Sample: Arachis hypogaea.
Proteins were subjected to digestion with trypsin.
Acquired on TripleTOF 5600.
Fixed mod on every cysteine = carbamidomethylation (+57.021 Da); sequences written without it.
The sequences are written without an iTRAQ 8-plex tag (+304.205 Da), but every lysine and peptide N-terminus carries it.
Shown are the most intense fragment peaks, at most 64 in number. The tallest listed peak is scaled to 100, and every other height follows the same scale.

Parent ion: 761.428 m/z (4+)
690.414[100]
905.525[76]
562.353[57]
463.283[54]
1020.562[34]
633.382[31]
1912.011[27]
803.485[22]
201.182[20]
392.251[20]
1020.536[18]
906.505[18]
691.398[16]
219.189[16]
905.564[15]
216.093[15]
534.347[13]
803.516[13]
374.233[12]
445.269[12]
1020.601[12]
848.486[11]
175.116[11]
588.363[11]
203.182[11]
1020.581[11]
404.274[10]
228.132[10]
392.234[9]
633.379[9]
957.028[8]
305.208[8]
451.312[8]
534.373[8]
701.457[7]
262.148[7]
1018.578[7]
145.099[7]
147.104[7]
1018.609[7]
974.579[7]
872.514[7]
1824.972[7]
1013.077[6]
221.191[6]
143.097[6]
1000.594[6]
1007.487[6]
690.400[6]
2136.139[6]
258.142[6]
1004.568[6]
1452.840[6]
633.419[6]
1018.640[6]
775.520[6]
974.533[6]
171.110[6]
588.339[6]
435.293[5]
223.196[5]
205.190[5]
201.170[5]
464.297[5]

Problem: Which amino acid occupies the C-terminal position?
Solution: Arginine, R.

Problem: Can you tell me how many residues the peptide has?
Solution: It contains 23 residues.

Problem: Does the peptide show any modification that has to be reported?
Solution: Yes, the peptide is modified: deamidation on N15.

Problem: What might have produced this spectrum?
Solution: SAVAGLSQISENEKN[Deamidated]GFINLVSR
Confidence: high

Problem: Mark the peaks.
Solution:
| m/z | ion |
|---|---|
| 175.116 | y1 |
| 228.132 | IN internal |
| 258.142 | GLS internal |
| 262.148 | y2 |
| 305.208 | whole tag |
| 392.251 | b1 |
| 435.293 | a2 |
| 445.269 | b2-H2O |
| 463.283 | b2 |
| 534.347 | a3 |
| 562.353 | b3 |
| 588.339 | y5 |
| 633.382 | b4 |
| 690.414 | b5 |
| 803.485 | b6 |
| 848.486 | y7 |
| 872.514 | b7-H2O |
| 905.525 | y8 |
| 1018.578 | b8 |
| 1020.536 | y9 |
| 1452.840 | y10 |
| 1824.972 | y13 |
| 1912.011 | y14 |
| 2136.139 | y16-NH3 |

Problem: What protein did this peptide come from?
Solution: UTP--glucose-1-phosphate uridylyltransferase (Ahy_A03g011249, A0A445DQ58), residues 19 to 41 (shared; other genes: 1).

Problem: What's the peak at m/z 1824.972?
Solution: The m/z 1824.972 peak is y13, meaning the last 13 residues (ENEKNGFINLVSR), charge 1+.